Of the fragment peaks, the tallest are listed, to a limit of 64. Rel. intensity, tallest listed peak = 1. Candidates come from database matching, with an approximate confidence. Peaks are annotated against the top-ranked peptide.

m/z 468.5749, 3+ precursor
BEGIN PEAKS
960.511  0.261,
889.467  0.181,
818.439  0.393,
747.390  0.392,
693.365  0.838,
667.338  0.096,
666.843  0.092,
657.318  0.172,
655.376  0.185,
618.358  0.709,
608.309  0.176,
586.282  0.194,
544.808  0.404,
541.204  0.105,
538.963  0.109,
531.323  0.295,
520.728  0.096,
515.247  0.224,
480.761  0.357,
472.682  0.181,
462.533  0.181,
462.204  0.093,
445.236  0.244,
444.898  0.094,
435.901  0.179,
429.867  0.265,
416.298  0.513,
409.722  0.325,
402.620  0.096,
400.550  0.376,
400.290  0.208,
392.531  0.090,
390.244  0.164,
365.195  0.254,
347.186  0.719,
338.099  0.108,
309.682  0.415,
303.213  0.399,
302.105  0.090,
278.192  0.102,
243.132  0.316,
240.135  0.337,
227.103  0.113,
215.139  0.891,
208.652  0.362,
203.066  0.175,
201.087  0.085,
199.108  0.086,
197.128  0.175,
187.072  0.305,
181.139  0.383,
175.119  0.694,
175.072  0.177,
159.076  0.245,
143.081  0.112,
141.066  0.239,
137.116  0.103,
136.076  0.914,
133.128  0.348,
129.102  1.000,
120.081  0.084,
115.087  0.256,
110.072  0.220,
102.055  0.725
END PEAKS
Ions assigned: {"imm. E": 102.06, "a2+": 159.08, "y1+": 175.12, "b2+": 187.07, "y3++": 208.65, "y2+": 303.21, "y5++": 309.68, "y6-H2O++": 365.20, "y7++": 409.72, "y3+": 416.30, "y12+++": 444.90, "y8++": 445.24, "y9++": 480.76, "b5+": 515.25, "y4+": 531.32, "y10++": 544.81, "b6+": 586.28, "y5+": 618.36, "b7+": 657.32, "y12++": 666.84, "y6+": 747.39, "y7+": 818.44, "y8+": 889.47, "y9+": 960.51}
Match: ADEKAAAESDLKR - 99%
Theoretical neutral mass: 1402.7052 Da; Precursor error: -1.7 ppm; Backbone bonds with an ion: 12 of 12; Source protein: Dedicator of cytokinesis protein 2 (DOCK2, Q92608); Position in protein: 1710-1722; Order not fixed by the main ion series: none

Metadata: The sample originates from Homo sapiens. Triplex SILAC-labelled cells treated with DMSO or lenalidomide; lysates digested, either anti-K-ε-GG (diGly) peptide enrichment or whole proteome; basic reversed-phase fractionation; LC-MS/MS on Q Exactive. The sample: extract: whole proteome; method: triplex SILAC (light/medium/heavy), basic reversed-phase fractionation, Q Exactive; silac mix: light lenalidomide 1 uM, medium lenalidomide 10 uM, heavy DMSO; fraction: 04. Tandem mass spectra were obtained by HCD.